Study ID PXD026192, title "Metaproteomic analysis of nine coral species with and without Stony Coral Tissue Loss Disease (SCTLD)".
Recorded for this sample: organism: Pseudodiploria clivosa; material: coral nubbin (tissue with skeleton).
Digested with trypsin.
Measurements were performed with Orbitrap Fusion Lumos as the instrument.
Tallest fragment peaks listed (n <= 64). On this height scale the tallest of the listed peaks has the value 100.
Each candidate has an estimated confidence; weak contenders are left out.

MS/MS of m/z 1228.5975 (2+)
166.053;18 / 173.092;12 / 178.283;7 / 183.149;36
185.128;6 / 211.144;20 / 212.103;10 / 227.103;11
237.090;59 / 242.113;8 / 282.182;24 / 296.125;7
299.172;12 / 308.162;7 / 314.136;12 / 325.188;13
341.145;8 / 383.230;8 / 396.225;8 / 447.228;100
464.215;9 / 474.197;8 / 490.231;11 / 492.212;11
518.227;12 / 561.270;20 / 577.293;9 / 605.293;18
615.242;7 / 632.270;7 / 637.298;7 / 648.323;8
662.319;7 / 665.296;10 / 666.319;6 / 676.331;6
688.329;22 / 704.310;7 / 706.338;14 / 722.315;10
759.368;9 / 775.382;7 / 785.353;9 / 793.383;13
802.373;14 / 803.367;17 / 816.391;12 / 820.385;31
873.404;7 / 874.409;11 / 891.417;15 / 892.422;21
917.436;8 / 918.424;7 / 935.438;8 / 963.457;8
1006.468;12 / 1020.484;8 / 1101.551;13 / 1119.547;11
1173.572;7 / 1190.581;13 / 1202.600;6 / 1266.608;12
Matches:
  AINPESGFFGVAPGSSYLTNPIAM[+15.9949] 99%
Formula: C111H166N26O35S | Calculated mass: 2455.1730 Da | Matched intensity: 51% | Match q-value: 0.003 | Order not fixed by the main ion series: A1-I2, E5-F8, P13-L18, P21-I22
Matched peaks: 166.05 = y1, 173.09 = y2-CH4SO, 185.13 = b2, 237.09 = y2, 242.11 = internal PGS, 282.18 = internal PIA, 296.13 = internal PES-H2O, 299.17 = b3, 314.14 = internal PES, 325.19 = internal INP, 341.15 = internal NPE, 383.23 = y4-CH4SO, 396.23 = b4, 447.23 = y4, 492.21 = internal PGSSY, 518.23 = internal PESGF, 561.27 = y5, 605.29 = internal PGSSYL, 662.32 = y6, 665.30 = internal PESGFF, 816.39 = b8, 963.46 = b9, 1020.48 = b10, 1119.55 = b11, 1190.58 = b12, 1202.60 = y12-CH4SO, 1266.61 = y12